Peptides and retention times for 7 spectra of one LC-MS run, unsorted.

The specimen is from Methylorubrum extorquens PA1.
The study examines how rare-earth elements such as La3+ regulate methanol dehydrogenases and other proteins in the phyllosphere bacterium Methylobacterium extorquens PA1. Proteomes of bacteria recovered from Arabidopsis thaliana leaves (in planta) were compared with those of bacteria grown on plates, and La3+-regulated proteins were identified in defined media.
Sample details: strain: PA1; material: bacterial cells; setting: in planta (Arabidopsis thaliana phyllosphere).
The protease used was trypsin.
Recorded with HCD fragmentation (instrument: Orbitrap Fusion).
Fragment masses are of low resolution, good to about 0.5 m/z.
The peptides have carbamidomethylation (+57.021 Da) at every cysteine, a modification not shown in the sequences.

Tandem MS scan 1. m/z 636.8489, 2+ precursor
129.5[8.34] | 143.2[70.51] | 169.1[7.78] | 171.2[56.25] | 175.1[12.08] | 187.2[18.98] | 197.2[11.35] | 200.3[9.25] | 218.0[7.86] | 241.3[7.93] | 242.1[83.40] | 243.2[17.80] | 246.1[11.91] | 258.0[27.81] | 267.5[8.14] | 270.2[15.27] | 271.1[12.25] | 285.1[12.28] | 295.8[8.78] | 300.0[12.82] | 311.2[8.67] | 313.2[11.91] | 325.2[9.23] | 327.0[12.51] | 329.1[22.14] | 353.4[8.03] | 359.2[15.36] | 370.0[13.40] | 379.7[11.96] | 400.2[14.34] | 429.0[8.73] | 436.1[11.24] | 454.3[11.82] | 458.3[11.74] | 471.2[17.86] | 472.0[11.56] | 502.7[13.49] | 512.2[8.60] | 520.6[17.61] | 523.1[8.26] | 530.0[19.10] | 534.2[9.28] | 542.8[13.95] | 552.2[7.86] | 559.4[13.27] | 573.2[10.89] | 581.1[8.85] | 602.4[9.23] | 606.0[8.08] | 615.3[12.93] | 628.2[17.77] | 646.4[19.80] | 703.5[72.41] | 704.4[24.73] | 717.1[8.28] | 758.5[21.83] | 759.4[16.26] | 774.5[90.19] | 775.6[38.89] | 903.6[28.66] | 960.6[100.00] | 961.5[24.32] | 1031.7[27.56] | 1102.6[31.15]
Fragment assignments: y1 (175.1), y2 (246.1), y3 (359.2), y4 (458.3), y5 (559.4), y6 (646.4), y7 (703.5), y8 (774.5), y9 (903.6), y10 (960.6), y11 (1031.7), y12 (1102.6), b2 (171.2), b3 (242.1), b4 (313.2), b7-H2O (552.2), a2 (143.2), precursor-H2O(2+) (628.2), y7+i (704.4), y8+i (775.6), y10+i (961.5)
Candidates:
  AVAAGEAGSTVIAR (prob. 99%)
Eluted at 32.5 min

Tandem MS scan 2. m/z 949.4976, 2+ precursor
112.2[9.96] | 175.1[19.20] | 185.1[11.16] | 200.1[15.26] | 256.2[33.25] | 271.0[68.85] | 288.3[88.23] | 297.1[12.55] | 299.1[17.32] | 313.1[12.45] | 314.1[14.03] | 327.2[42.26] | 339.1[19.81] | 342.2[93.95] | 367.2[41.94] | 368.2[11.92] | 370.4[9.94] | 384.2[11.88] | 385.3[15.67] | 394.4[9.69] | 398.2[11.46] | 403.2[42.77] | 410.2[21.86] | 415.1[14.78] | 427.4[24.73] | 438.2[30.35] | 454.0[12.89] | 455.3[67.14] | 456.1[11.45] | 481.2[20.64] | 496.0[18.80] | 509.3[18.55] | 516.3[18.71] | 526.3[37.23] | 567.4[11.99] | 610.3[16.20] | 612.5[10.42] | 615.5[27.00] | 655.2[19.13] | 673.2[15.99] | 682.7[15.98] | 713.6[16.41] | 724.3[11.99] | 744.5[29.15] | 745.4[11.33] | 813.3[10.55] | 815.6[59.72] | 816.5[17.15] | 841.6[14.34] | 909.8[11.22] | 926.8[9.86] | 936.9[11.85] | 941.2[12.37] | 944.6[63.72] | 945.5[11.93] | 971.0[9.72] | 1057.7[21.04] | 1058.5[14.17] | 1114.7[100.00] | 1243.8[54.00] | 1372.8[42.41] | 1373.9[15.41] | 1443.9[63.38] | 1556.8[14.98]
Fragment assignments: y1 (175.1), y2 (288.3), y3 (403.2), y4 (516.3), y5 (615.5), y6 (744.5), y7 (815.6), y8 (944.6), y9 (1057.7), y10 (1114.7), y11 (1243.8), y12 (1372.8), y13 (1443.9), y14 (1556.8), b3 (271.0), b4 (342.2), b5 (455.3), b6 (526.3), b7 (655.2), b9 (841.6), y3-H2O (385.3), b5-NH3 (438.2), b6-NH3 (509.3), a4 (314.1), a5 (427.4), b5+i (456.1), y6+i (745.4), y7+i (816.5), y8+i (945.5), y9+i (1058.5), y12+i (1373.9)
Candidates:
  AAQALAEEGIEAEVIDLR (prob. 99%)
Eluted at 80.4 min

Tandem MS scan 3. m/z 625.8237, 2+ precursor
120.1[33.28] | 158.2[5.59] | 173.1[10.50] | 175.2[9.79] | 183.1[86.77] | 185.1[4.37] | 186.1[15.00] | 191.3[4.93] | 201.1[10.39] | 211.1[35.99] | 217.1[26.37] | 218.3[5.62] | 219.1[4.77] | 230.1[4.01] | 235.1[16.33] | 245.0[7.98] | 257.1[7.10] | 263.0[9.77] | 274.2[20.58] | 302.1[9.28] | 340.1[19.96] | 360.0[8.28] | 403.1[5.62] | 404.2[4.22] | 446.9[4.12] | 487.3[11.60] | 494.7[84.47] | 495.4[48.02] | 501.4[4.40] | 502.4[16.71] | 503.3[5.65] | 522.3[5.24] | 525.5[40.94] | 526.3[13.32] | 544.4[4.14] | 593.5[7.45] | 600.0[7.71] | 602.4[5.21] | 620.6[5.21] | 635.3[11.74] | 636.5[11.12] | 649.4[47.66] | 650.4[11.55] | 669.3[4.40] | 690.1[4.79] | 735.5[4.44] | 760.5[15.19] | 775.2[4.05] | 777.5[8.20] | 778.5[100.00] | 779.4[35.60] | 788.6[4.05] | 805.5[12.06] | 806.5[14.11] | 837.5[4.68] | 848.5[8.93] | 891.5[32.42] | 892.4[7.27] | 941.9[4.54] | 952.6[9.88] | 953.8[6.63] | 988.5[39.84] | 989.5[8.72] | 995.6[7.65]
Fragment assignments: y1 (175.2), y2 (274.2), y3 (403.1), y4 (502.4), y5 (649.4), y6 (778.5), y7 (891.5), y8 (988.5), y8(2+) (494.7), b2 (263.0), b5 (602.4), b7 (848.5), y1-NH3 (158.2), y2-NH3 (257.1), y6-H2O (760.5), b2-H2O (245.0), a2 (235.1), y4+i (503.3), y5+i (650.4), y6+i (779.4), y7+i (892.4), y8+i (989.5)
Candidates:
  FDPIEFVEVR (prob. 99%)
Eluted at 85.3 min

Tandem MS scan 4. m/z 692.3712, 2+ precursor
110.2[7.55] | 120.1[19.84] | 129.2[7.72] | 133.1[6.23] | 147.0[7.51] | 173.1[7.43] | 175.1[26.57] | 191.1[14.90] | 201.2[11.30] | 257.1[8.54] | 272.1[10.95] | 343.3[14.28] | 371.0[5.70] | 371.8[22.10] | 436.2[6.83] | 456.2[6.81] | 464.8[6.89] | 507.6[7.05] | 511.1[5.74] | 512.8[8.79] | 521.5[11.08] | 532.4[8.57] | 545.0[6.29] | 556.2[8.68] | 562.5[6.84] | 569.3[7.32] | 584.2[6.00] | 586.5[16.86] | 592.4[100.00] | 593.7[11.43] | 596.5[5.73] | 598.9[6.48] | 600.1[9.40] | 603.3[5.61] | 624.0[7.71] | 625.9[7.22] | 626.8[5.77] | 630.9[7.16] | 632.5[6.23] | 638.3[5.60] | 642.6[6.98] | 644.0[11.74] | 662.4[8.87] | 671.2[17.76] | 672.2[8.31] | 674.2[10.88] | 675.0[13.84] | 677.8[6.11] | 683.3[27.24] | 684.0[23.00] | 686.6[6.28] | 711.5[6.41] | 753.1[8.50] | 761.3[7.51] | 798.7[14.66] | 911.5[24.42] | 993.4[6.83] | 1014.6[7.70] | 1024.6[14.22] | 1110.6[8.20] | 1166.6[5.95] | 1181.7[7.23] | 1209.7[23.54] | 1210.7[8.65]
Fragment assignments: y1 (175.1), y6 (586.5), y7(2+) (371.8), y9(2+) (464.8), y10(2+) (521.5), y12(2+) (592.4), b2 (201.2), b3 (272.1), b4 (343.3), b5 (456.2), b7 (642.6), b8 (798.7), b12 (1110.6), b13 (1209.7), y2-NH3 (257.1), y6-NH3 (569.3), y9-NH3 (911.5), y10-NH3 (1024.6), y12-NH3 (1166.6), a2 (173.1), a13 (1181.7), precursor-H2O(2+) (683.3), b13+i (1210.7)
Candidates:
  AEAALGERPSGAVR (prob. 99%)
Eluted at 21.7 min

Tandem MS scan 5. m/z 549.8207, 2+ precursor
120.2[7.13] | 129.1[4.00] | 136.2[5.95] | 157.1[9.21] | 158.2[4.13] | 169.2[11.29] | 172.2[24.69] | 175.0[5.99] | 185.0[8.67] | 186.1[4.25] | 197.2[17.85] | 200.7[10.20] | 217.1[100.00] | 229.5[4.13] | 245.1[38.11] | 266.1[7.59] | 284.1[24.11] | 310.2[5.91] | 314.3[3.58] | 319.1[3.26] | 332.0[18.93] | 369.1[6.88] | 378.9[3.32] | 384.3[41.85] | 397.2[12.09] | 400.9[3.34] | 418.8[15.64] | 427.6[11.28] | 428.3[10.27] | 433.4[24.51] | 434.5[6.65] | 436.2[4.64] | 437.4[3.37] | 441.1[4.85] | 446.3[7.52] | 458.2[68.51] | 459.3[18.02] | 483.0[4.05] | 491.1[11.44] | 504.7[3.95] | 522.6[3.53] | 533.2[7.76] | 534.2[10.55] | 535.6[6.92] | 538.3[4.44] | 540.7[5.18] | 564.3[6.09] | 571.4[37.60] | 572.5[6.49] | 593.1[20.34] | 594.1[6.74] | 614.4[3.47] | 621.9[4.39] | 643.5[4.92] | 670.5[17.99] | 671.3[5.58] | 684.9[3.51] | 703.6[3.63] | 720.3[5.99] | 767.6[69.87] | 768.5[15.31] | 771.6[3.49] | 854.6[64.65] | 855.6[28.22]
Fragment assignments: y4 (458.2), y5 (571.4), y6 (670.5), y7 (767.6), y7(2+) (384.3), y8 (854.6), b2 (245.1), b3 (332.0), y1-H2O (157.1), y8-H2O(2+) (418.8), b3-H2O (314.3), b7-H2O (720.3), a2 (217.1), y4+i (459.3), y5+i (572.5), y6+i (671.3), y7+i (768.5), y8+i (855.6)
Candidates:
  MISPVLPVSR (prob. 99%)
Eluted at 58.6 min

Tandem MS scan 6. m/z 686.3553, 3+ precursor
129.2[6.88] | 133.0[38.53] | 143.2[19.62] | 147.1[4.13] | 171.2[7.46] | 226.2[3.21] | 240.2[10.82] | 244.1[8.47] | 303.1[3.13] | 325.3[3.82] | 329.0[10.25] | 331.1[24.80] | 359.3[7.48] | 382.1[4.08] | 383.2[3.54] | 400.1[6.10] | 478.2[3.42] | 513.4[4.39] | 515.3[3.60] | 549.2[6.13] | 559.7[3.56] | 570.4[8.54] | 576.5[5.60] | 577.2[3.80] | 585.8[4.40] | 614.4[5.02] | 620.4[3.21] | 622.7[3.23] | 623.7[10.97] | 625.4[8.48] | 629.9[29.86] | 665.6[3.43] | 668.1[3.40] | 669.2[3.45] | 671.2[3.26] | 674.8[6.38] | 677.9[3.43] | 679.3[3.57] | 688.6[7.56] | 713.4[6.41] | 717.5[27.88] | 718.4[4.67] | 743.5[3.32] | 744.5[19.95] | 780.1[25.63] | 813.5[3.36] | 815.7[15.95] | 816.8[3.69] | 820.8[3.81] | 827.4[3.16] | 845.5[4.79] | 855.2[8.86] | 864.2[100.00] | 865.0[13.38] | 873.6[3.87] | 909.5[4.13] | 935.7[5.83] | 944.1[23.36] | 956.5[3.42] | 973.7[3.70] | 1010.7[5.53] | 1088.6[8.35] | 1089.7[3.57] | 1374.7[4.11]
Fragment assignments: y1 (147.1), y2 (244.1), y4 (478.2), y6 (620.4), y7 (717.5), y7(2+) (359.3), y8 (845.5), y9 (973.7), y10 (1088.6), y13 (1374.7), y14(2+) (744.5), y15(2+) (780.1), y16(2+) (815.7), y18(2+) (944.1), y18(3+) (629.9), b2 (171.2), b6 (570.4), y1-H2O (129.2), y2-H2O (226.2), y8-H2O (827.4), a2 (143.2), a3 (303.1), b3 or y3 (331.1), b17-H2O(2+) or y17-H2O(2+) (855.2), y17(2+) or b17(2+) (864.2), y7+i (718.4), y10+i (1089.7)
Candidates:
  GICPAALGTKDQQPAAFSPK (prob. 99%)
Eluted at 47.9 min

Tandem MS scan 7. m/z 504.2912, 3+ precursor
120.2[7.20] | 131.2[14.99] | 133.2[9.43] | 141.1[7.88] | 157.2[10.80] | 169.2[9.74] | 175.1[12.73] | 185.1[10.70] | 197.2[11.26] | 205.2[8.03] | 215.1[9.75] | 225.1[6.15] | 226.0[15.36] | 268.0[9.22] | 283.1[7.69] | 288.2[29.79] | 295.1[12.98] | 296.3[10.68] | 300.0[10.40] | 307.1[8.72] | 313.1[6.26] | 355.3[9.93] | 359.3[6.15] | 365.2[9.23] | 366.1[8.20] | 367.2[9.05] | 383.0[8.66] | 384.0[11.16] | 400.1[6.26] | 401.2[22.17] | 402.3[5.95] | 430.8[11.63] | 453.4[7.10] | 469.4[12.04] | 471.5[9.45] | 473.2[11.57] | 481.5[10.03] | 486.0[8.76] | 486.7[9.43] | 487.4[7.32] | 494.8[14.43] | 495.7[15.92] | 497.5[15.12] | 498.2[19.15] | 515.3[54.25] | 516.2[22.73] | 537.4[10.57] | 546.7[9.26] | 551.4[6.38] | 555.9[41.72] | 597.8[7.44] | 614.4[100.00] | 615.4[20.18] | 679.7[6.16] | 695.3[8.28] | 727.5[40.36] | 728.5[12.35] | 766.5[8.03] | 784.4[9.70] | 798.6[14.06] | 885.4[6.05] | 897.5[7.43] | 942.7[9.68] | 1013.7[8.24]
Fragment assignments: y1 (175.1), y2 (288.2), y4 (515.3), y5 (614.4), y6 (727.5), y7 (798.6), y7(2+) (400.1), y8 (885.4), y9 (942.7), y10 (1013.7), b9 (784.4), b10 (897.5), b2-H2O (225.1), b6-H2O (551.4), a2 (215.1), b4 or y3 (401.2), y11(2+) or b12(2+) (555.9), y4+i (516.2), y5+i (615.4), y6+i (728.5)
Candidates:
  ELASPAGSALVNLIR (prob. 99%)
Eluted at 81.4 min